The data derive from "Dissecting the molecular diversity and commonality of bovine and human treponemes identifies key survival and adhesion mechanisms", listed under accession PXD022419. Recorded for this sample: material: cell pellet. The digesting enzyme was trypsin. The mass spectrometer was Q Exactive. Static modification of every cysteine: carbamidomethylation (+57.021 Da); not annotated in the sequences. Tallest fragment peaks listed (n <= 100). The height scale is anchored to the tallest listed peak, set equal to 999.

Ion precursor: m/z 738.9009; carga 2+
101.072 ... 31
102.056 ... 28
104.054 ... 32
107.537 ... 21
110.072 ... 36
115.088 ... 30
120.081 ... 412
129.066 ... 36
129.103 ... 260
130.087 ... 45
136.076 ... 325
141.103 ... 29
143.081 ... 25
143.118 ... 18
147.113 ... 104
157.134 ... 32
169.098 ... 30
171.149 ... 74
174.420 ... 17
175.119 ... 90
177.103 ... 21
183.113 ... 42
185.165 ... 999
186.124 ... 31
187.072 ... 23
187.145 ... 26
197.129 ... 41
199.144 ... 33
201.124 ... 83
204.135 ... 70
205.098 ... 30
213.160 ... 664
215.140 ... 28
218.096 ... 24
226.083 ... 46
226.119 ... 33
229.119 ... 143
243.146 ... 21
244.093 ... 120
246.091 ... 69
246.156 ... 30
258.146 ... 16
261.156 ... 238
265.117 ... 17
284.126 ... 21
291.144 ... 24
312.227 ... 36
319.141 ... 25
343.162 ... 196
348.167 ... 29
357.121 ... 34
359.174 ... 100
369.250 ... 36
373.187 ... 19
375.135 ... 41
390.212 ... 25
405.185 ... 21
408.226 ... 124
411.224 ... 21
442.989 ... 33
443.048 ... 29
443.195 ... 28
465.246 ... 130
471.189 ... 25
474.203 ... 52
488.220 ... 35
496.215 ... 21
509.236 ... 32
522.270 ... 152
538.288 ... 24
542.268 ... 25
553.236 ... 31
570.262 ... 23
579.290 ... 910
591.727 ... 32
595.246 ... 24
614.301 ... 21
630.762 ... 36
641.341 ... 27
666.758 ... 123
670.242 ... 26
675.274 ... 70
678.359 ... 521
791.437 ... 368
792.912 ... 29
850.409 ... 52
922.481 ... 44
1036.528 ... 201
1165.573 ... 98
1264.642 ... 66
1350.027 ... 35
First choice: IVVENMLVGGGFGGK 0.99
Modifications: none
Molecular formula: C66H109N17O19S
Calculated monoisotopic mass: 1475.7806 Da
Precursor error: +4.5 ppm
Share of listed intensity explained: 78%
Bond coverage: 13 of 14
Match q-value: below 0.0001
Precursor neutral mass: 1475.787 Da
Stretches of unproven order: I1-V2
Assignments: immonium E 102.056, immonium M 104.054, immonium F 120.081, y1-H2O 129.103, y1-NH3 130.087, y1 147.113, VV-CO internal 171.149, GF-CO internal 177.103, a2 185.165, y2-H2O 186.124, VV internal 199.144, VE-CO internal 201.124, y2 204.135, GF internal 205.098, b2 213.160, NM-CO internal 218.096, EN-H2O internal 226.083, VE internal 229.119, y3-H2O 243.146, EN internal 244.093, NM internal 246.091, y3 261.156, b3 312.227, GGGF internal 319.141, VEN internal 343.162, ENM-H2O internal 357.121, NML internal 359.174, ENM internal 375.135, y4-H2O 390.212, y4 408.226, y5 465.246, VENM internal 474.203, ENML internal 488.220, y6 522.270, b5-NH3 538.288, y7 579.290, y8 678.359, y9 791.437, y10 922.481, y11 1036.528, y12 1165.573, y13 1264.642